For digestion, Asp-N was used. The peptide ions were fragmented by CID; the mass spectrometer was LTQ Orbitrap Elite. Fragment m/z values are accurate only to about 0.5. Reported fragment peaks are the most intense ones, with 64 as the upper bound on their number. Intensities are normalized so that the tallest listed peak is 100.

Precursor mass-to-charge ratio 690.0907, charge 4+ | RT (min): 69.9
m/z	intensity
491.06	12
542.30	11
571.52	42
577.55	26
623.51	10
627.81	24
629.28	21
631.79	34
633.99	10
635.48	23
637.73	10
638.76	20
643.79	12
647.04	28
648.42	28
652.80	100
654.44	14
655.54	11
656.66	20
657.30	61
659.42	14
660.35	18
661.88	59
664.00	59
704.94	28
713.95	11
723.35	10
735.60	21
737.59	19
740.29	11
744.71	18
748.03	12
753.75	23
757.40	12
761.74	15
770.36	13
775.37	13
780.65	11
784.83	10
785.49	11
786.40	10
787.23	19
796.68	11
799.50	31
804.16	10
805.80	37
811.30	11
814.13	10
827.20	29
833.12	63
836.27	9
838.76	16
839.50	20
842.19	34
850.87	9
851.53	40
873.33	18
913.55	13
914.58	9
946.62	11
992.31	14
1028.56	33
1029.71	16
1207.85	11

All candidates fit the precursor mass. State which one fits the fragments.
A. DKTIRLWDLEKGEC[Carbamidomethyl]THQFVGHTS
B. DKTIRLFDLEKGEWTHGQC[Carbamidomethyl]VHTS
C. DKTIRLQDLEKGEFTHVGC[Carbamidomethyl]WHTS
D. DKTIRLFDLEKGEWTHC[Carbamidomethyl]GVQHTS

DKTIRLWDLEKGEC[Carbamidomethyl]THQFVGHTS, choice A. Matching b and y ions: 17 for A, 6 for B, 6 for C and 8 for D.

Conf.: near certain, 99%
Peak labels:
y(7)+: 775.37
b(7)+: 913.55
b(8)+: 1028.56
b(9)++: 571.52
b(16)++: 992.31
b(16)+++: 661.88
b(20)++: 1207.85
b(20)+++: 805.80
b(21)+++: 851.53
y(6)-H2O+: 629.28
y(7)-H2O+: 757.40
b(7)+ M+1: 914.58
b(8)+ M+1: 1029.71